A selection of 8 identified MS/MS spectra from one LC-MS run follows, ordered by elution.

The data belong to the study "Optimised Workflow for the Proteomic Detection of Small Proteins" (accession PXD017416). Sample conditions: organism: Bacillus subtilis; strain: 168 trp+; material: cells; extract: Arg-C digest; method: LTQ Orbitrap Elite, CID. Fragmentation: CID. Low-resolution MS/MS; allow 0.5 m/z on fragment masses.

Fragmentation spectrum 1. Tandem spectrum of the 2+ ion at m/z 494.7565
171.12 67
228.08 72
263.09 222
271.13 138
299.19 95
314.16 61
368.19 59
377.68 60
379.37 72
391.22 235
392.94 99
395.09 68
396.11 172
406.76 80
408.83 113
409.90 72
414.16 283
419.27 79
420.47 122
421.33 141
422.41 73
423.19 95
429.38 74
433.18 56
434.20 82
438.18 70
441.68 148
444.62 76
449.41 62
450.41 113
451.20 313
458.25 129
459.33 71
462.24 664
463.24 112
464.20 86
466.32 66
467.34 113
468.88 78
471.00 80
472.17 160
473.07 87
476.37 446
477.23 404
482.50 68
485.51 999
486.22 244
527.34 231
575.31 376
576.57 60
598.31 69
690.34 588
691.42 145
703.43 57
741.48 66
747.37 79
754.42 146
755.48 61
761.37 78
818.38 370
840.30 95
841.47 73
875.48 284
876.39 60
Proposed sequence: LGGADIARSE
P(correct): 99%
Runners-up: -
Modified residues: none
Intensity explained: 55%
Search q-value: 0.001
Termini: one end was not made by the enzyme
What each peak is: 391.22 -> y3, 462.24 -> y4, 575.31 -> y5, 690.34 -> y6, 761.37 -> y7, 818.38 -> y8, 875.48 -> y9, 438.18 -> y9(2+), 171.12 -> b2, 228.08 -> b3, 299.19 -> b4, 414.16 -> b5, 527.34 -> b6, 598.31 -> b7, 754.42 -> b8, 841.47 -> b9, 421.33 -> b9(2+), 396.11 -> b5-H2O, 271.13 -> a4, 485.51 -> p-H2O(2+), 463.24 -> y4 M+1, 691.42 -> y6 M+1, 755.48 -> b8 M+1, 876.39 -> y9 M+1

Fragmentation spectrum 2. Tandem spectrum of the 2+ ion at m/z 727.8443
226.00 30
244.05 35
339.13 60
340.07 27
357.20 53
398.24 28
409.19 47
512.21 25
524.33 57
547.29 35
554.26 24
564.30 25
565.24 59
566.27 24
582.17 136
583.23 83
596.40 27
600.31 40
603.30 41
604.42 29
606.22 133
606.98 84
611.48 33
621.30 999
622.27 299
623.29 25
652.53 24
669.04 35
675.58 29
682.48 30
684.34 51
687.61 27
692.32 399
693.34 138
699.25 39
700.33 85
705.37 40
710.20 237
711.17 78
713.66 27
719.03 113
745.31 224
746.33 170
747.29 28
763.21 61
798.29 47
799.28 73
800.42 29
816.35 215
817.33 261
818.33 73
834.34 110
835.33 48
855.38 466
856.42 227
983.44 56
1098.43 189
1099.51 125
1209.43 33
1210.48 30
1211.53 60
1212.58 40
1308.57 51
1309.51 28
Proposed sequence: ENLN[Deamidated]QYAPDYVK
P(correct): 98%
Runners-up: -
Modified residues: deamidation on N4
Intensity explained: 74%
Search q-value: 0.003
What each peak is: 409.19 -> y3, 524.33 -> y4, 621.30 -> y5, 692.32 -> y6, 855.38 -> y7, 983.44 -> y8, 1098.43 -> y9, 1211.53 -> y10, 606.22 -> y10(2+), 244.05 -> b2, 357.20 -> b3, 600.31 -> b5, 763.21 -> b6, 834.34 -> b7, 1209.43 -> b10, 603.30 -> y5-H2O, 226.00 -> b2-H2O, 339.13 -> b3-H2O, 582.17 -> b5-H2O, 745.31 -> b6-H2O, 816.35 -> b7-H2O, 817.33 -> b7-NH3, 719.03 -> p-H2O(2+), 622.27 -> y5 M+1, 693.34 -> y6 M+1, 818.33 -> b7-NH3 M+1, 835.33 -> b7 M+1, 856.42 -> y7 M+1, 1099.51 -> y9 M+1, 1210.48 -> b10 M+1, 1212.58 -> y10 M+1

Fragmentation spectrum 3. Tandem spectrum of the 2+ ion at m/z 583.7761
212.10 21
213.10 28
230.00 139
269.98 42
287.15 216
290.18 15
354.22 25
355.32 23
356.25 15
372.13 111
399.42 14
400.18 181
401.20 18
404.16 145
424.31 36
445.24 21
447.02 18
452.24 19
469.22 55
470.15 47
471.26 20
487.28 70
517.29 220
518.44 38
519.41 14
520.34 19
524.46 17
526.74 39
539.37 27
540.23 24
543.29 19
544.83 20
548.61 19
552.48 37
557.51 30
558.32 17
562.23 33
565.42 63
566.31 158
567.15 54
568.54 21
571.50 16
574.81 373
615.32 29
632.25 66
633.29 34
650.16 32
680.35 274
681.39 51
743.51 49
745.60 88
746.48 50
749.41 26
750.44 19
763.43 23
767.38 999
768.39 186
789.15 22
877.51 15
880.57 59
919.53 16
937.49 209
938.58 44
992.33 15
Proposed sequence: NDGLSYLNDR
P(correct): 99%
Runners-up: -
Modified residues: none
Intensity explained: 74%
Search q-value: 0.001
Termini: one end was not made by the enzyme
What each peak is: 290.18 -> y2, 404.16 -> y3, 517.29 -> y4, 680.35 -> y5, 767.38 -> y6, 880.57 -> y7, 937.49 -> y8, 526.74 -> y9(2+), 230.00 -> b2, 287.15 -> b3, 400.18 -> b4, 487.28 -> b5, 650.16 -> b6, 763.43 -> b7, 749.41 -> y6-H2O, 212.10 -> b2-H2O, 213.10 -> b2-NH3, 632.25 -> b6-H2O, 372.13 -> a4, 574.81 -> p-H2O(2+), 401.20 -> b4 M+1, 518.44 -> y4 M+1, 681.39 -> y5 M+1, 768.39 -> y6 M+1, 938.58 -> y8 M+1

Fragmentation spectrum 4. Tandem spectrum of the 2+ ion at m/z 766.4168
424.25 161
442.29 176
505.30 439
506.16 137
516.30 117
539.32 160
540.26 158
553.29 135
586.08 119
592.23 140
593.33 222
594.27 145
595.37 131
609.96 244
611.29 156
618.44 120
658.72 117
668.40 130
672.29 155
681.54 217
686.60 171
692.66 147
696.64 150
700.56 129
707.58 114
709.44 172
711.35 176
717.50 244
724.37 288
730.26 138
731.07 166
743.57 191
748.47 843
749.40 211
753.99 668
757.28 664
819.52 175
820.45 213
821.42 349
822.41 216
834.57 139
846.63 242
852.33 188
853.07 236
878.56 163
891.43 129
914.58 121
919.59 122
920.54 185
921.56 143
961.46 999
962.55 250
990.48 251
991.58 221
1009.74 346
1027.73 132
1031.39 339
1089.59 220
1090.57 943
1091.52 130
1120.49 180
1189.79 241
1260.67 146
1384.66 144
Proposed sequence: LGTAVQ[Deamidated]DEVITSLGK
P(correct): 99%
Runners-up: -
Modified residues: deamidation on Q6
Intensity explained: 37%
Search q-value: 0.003
What each peak is: 505.30 -> y5, 618.44 -> y6, 717.50 -> y7, 846.63 -> y8, 961.46 -> y9, 1090.57 -> y10, 1189.79 -> y11, 1260.67 -> y12, 681.54 -> y13(2+), 442.29 -> b5, 914.58 -> b9, 1027.73 -> b10, 424.25 -> b5-H2O, 553.29 -> b6-H2O, 668.40 -> b7-H2O, 757.28 -> p-H2O(2+), 506.16 -> y5 M+1, 962.55 -> y9 M+1, 1091.52 -> y10 M+1

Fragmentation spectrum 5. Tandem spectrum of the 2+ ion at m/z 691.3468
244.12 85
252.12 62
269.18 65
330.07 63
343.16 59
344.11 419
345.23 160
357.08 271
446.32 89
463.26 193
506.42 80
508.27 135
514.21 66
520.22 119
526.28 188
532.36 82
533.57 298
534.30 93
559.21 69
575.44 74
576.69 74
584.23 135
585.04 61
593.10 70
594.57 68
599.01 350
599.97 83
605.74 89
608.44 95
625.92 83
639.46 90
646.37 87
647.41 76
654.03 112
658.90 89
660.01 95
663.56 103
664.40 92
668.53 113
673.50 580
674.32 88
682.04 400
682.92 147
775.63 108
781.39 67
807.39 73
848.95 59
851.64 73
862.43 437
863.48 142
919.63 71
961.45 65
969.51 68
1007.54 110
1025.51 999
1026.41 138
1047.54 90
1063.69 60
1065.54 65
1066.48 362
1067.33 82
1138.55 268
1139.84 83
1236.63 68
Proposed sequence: NEIYSEISEVAK
P(correct): 99%
Runners-up: -
Modified residues: none
Intensity explained: 34%
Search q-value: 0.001
Termini: one end was not made by the enzyme
What each peak is: 446.32 -> y4, 646.37 -> y6, 862.43 -> y8, 1025.51 -> y9, 1138.55 -> y10, 244.12 -> b2, 357.08 -> b3, 520.22 -> b4, 1065.54 -> b9, 1047.54 -> b9-H2O, 682.04 -> p-H2O(2+), 863.48 -> y8 M+1, 1026.41 -> y9 M+1

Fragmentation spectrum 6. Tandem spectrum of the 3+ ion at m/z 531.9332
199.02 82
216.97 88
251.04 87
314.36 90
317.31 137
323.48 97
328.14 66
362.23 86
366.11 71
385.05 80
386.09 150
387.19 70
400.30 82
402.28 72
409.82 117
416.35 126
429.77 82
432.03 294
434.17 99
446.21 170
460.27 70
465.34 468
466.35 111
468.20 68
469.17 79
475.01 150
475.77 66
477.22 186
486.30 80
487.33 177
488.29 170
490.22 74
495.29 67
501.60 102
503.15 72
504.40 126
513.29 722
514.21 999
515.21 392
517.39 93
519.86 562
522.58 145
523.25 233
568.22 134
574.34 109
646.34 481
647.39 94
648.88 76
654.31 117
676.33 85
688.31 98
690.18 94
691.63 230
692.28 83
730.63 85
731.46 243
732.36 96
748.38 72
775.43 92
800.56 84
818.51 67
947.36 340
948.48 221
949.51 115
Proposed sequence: NPNEIYSEISEVAK as its M+1 isotope
P(correct): 99%
Runners-up: -
Modified residues: none
Intensity explained: 37%
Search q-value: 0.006
What each peak is: 317.31 -> y3, 446.21 -> y4, 646.34 -> y6, 775.43 -> y7, 432.03 -> y8(2+), 513.29 -> y9(2+), 691.63 -> y12(2+), 568.22 -> b5, 366.11 -> b6(2+), 818.51 -> b7, 409.82 -> b7(2+), 947.36 -> b8, 574.34 -> b10(2+), 688.31 -> b12(2+), 465.34 -> b8-H2O(2+), 647.39 -> y6 M+1, 948.48 -> b8 M+1

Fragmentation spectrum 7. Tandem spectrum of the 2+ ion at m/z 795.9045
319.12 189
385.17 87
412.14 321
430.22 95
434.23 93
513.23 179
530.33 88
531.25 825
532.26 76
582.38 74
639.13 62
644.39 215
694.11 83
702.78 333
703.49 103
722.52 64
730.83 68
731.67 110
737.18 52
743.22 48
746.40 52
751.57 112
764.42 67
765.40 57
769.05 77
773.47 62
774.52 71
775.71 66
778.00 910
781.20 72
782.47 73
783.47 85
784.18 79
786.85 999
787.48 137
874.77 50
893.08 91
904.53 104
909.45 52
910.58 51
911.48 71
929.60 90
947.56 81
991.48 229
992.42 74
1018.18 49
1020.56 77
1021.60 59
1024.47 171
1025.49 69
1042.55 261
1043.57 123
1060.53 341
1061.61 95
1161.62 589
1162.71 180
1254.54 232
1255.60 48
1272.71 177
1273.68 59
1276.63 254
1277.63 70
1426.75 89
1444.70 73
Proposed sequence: EGKN[Deamidated]GLSIFLPN[Deamidated]GDK
P(correct): 98%
Runners-up: -
Modified residues: deamidation on N4 and deamidation on N12
Intensity explained: 67%
What each peak is: 319.12 -> y3, 434.23 -> y4, 531.25 -> y5, 644.39 -> y6, 904.53 -> y8, 991.48 -> y9, 1161.62 -> y11, 1276.63 -> y12, 702.78 -> y13(2+), 731.67 -> y14(2+), 430.22 -> b4, 947.56 -> b9, 1060.53 -> b10, 1272.71 -> b12, 513.23 -> y5-H2O, 773.47 -> y7-H2O, 774.52 -> y7-NH3, 694.11 -> y13-H2O(2+), 412.14 -> b4-H2O, 582.38 -> b6-H2O, 782.47 -> b8-H2O, 783.47 -> b8-NH3, 1042.55 -> b10-H2O, 1254.54 -> b12-H2O, 1426.75 -> b14-H2O, 786.85 -> p-H2O(2+), 532.26 -> y5 M+1, 992.42 -> y9 M+1, 1061.61 -> b10 M+1, 1162.71 -> y11 M+1, 1273.68 -> b12 M+1, 1277.63 -> y12 M+1

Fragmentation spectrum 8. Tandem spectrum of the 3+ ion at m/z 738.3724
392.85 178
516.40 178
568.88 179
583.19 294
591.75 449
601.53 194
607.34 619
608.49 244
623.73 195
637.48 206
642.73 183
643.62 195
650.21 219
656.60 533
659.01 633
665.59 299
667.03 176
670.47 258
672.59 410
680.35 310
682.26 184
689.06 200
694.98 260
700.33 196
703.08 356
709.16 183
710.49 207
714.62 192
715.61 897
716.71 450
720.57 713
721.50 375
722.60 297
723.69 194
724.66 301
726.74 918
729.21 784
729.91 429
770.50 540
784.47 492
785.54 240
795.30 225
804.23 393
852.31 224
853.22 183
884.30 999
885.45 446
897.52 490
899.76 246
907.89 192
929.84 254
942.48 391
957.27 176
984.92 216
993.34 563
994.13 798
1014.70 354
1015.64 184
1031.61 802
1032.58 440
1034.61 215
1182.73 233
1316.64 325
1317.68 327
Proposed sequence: NIKWNQIN[Deamidated]GLFNYSTGSQK
P(correct): 90%
Runners-up: -
Modified residues: deamidation on N8
Intensity explained: 47%
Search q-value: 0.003
What each peak is: 607.34 -> y6, 770.50 -> y7, 884.30 -> y8, 1031.61 -> y9, 516.40 -> y9(2+), 601.53 -> y11(2+), 1316.64 -> y12, 659.01 -> y12(2+), 715.61 -> y13(2+), 929.84 -> y16(2+), 993.34 -> y17(2+), 784.47 -> b6, 392.85 -> b6(2+), 897.52 -> b7, 1182.73 -> b10, 591.75 -> b10(2+), 665.59 -> b11(2+), 804.23 -> b13(2+), 656.60 -> b5 or b11-H2O(2+), 608.49 -> y6 M+1, 785.54 -> b6 M+1, 885.45 -> y8 M+1, 1032.58 -> y9 M+1, 1317.68 -> y12 M+1